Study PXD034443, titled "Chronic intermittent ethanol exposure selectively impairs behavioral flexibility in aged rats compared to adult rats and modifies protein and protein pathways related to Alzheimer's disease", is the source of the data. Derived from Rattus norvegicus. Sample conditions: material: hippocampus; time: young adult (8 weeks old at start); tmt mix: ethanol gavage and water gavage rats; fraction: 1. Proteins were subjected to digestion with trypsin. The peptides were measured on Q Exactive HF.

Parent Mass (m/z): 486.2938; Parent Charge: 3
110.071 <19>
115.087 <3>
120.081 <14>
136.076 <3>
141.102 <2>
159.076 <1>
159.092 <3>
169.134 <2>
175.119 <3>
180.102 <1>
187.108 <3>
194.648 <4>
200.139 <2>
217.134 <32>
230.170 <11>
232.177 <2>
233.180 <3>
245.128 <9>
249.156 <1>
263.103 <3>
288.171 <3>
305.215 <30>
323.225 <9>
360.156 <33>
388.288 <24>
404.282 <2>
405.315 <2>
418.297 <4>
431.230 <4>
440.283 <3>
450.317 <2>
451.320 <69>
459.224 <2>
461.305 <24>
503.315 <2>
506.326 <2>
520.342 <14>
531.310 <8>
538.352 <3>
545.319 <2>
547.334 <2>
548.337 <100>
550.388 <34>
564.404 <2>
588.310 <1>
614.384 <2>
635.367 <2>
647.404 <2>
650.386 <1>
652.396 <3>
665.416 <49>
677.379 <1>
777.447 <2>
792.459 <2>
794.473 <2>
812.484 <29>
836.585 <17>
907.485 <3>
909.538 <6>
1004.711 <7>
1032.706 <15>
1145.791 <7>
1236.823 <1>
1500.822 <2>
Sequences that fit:
* DK(tmtpro)PFDVK(tmtpro), 99%
Modified residues: a TMTpro tag on K2 and a TMTpro tag on K7
Precursor mass error: +0.9 ppm
Explained intensity: 67%
Bonds covered: 5 of 6
Neutral mass: 1455.860 Da
Residues whose order the peaks leave open: D1-K2
What each peak is: 120.08 [F immonium] | 217.13 [internal PF-CO] | 245.13 [internal PF] | 263.10 [internal FD] | 305.22 [cleaved tag] | 360.16 [internal PFD] | 451.32 [y1] | 459.22 [internal PFDV] | 520.34 [a2] | 531.31 [b2-NH3] | 548.34 [b2] | 550.39 [y2] | 647.40 [y3-H2O] | 665.42 [y3] | 792.46 [b4] | 794.47 [y4-H2O] | 812.48 [y4] | 907.49 [b5] | 909.54 [y5]